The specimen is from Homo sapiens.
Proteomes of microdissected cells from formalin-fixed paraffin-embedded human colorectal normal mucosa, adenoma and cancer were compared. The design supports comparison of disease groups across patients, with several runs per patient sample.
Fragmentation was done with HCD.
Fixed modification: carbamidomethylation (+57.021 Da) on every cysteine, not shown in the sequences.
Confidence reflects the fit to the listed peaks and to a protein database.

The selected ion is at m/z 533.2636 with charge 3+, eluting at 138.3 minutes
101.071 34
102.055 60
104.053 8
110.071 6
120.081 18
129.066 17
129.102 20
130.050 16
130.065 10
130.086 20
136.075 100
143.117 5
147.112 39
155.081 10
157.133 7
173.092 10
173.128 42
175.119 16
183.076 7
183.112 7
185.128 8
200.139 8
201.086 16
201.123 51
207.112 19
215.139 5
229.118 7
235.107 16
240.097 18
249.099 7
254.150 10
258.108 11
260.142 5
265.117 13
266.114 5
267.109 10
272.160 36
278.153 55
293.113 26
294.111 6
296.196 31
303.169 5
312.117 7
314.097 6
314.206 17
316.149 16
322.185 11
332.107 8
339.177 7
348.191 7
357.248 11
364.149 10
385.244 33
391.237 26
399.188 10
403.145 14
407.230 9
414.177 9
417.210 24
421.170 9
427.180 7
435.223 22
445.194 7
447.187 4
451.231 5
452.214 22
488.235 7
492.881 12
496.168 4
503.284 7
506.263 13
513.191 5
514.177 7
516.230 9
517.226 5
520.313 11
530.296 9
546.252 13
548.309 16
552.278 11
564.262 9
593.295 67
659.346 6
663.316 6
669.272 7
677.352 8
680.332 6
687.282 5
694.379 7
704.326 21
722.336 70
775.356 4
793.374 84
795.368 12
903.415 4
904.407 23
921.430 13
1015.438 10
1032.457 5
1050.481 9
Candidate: ISLAYEQAESDIMK (99%)
Mods: none; Elemental formula: C69H112N16O25S; Calculated mass: 1596.7705 Da; Backbone bonds with an ion: 12 of 13; Protein match: Sodium/potassium-transporting ATPase subunit alpha-1 (ATP1A1, P05023); Location: 820-833; Neutral mass: 1596.769 Da; Order taken from the database: I1-S2
Fragment annotation:
ion	m/z
Imm-Q	101.071
Imm-E	102.055
Imm-M	104.053
y1-H2O	129.102
y1-NH3	130.086
Imm-Y	136.075
y1	147.112
internal-LA-CO	157.133
internal-AE-CO	173.092
a2	173.128
internal-AE-H2O	183.076
b2-H2O	183.112
internal-LA	185.128
internal-AE	201.086
b2	201.123
internal-AY-CO	207.112
internal-DI	229.118
internal-AY	235.107
internal-EQ-H2O	240.097
internal-SLA-H2O	254.150
internal-EQ	258.108
y2-H2O	260.142
internal-YE-CO	265.117
internal-SLA	272.160
y2	278.153
internal-YE	293.113
b3-H2O	296.196
internal-ESD-H2O	314.097
b3	314.206
internal-SDI	316.149
internal-ESD	332.107
internal-LAY	348.191
a4	357.248
internal-AYE	364.149
b4	385.244
y3	391.237
internal-AESD	403.145
internal-YEQ	421.170
internal-SLAY	435.223
internal-ESDI	445.194
internal-SDIM	447.187
y8-H2O++	452.214
y4	506.263
y9-NH3++	517.226
a5	520.313
b5-H2O	530.296
b5	548.309
y5	593.295
b6	677.352
y6-H2O	704.326
y6	722.336
y7	793.374
y8-H2O	903.415
y8-NH3	904.407
y8	921.430
y9-H2O	1032.457
y9	1050.481